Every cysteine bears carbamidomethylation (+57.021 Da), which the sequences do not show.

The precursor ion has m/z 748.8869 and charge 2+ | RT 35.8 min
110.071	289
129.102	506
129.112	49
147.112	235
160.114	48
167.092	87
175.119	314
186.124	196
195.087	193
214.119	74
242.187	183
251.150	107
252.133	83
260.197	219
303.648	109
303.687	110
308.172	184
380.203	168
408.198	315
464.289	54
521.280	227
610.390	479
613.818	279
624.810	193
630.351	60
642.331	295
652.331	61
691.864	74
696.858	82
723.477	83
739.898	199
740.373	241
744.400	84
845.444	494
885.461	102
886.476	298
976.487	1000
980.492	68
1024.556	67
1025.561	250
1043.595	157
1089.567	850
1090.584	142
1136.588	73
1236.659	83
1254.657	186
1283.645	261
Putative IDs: {"NVGHLMTNGAVLDR": "99%"}
Mods: none
Theoretical neutral mass: 1495.7565 Da
Error: +1.8 ppm
Intensity explained: 60%
Bonds covered: 9 of 13
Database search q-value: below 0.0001
Observed mass: 1495.759 Da
Order taken from the database: G9-D13
Identified fragments: 976.487 -> y(9) | 1089.567 -> y(10) | 845.444 -> y(8) | 408.198 -> b(4) | 175.119 -> y(1) | 642.331 -> y(12)++ | 110.071 -> imm H | 613.818 -> y(11)++ | 1283.645 -> y(12) | 740.373 -> p-NH3++ | 521.280 -> b(5) | 186.124 -> a(2) | 195.087 -> int(GH) | 308.172 -> int(GHL) | 380.203 -> a(4) | 251.150 -> int(HL) | 167.092 -> int(GH-CO) | 744.400 -> y(7) | 691.864 -> y(13)++ | 214.119 -> b(2) | 652.331 -> b(6) | 630.351 -> y(6) | 129.112 -> imm R
Likely also present: KLTQGDELPPGVLK, 2+, precursor 747.93. Ions: 147.112 -> y(1) | 242.187 -> b(2) | 260.197 -> y(2) | 610.390 -> y(6) | 723.477 -> y(7) | 885.461 -> b(8) | 1136.588 -> b(11)

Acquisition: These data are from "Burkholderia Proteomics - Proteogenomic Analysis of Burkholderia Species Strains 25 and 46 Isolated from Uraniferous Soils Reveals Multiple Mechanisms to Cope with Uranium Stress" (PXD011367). The sample was prepared from Burkholderia sp. H5.7(2011). The sample: strain: SRS-46; genome: SAMN08567954; material: cells; treatment: untreated (no uranium); dose: 0 µM uranium; time: 1 day; medium: 4 M medium with 0.04% yeast extract. Enzyme used for proteolysis: trypsin. Run on Q Exactive.